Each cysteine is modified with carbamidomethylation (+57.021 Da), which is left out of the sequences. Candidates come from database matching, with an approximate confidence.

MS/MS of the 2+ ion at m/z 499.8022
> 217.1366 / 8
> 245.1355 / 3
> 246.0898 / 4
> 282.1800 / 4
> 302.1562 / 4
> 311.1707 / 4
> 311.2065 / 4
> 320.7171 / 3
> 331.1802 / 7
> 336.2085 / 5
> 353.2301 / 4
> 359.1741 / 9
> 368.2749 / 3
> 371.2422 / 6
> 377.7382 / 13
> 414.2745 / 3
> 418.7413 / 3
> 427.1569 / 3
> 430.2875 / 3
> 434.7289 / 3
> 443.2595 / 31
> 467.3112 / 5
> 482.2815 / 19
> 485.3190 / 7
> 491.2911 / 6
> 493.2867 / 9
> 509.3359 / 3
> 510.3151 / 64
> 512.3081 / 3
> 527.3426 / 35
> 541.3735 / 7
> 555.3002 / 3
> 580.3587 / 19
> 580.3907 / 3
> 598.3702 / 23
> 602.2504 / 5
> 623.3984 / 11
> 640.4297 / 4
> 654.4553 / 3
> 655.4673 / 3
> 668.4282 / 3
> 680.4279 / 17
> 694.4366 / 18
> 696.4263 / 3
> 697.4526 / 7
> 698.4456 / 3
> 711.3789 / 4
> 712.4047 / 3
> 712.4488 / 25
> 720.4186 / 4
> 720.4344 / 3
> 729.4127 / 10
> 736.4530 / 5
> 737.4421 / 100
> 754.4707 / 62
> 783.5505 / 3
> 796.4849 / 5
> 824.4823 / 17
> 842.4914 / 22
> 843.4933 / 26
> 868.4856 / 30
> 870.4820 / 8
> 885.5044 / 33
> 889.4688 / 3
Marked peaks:
a2+: 217.1366
b2+: 245.1355
int. MGG: 246.0898
b3+: 302.1562
y5++: 320.7171
a4+: 331.1802
int. PVR: 353.2301
b4+: 359.1741
y7++: 377.7382
y3+: 430.2875
y8++: 443.2595
precursor-NH3++: 491.2911
y4-H2O+: 509.3359
y4-NH3+: 510.3151
y4+: 527.3426
y5-NH3+: 623.3984
y5+: 640.4297
y6-NH3+: 680.4279
y6+: 697.4526
y7-NH3+: 737.4421
y7+: 754.4707
a8+: 796.4849
b8+: 824.4823
y8-NH3+: 868.4856
y8+: 885.5044
Matches: {"LMGGLPVRR": "99%"}
Chemical formula: C43H79N15O10S | Theoretical neutral mass: 997.5855 Da | Error: +4.3 ppm | Explained intensity: 63% | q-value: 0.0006 | Observed mass: 997.590 Da

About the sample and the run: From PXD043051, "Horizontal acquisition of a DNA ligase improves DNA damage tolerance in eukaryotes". Material from Adineta vaga was analysed. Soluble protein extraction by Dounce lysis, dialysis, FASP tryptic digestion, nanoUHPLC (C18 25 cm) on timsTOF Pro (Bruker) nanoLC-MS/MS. Sample conditions: material: whole animal soluble protein extract. Proteins were subjected to digestion with trypsin. Spectra were acquired on timsTOF Pro.